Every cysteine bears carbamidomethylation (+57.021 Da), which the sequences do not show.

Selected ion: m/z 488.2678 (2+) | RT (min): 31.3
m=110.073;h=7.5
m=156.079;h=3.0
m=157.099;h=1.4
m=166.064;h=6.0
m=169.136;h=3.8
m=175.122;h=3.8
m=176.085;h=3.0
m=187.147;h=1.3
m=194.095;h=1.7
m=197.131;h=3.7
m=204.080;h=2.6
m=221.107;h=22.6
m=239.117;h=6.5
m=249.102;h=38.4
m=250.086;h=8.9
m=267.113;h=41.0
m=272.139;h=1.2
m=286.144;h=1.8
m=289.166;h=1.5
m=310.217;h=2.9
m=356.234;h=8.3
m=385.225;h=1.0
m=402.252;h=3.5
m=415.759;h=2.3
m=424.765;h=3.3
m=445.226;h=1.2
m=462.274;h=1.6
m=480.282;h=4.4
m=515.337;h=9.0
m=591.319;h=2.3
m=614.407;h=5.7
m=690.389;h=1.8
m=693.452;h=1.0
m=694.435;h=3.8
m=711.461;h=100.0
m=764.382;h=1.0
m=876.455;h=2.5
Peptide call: VGEVESISR [good, 90%]
Calculated monoisotopic mass: 974.5033 Da
Matched intensity: 5%
Backbone bonds with an ion: 6 of 8
Stretches of unproven order: S6-S8
Fragment matches: [(175.12, "y1"), (876.46, "y8"), (591.32, "y5"), (286.14, "b3"), (690.39, "y6"), (462.27, "y4"), (157.10, "b2")]

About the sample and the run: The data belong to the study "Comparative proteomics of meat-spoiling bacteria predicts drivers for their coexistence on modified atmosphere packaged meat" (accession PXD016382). Experimental condition: material: bacterial cells; medium: meat simulation medium; time: exponential growth phase. The protease used was trypsin. The spectra come from Q Exactive HF-X, and fragmentation was by HCD.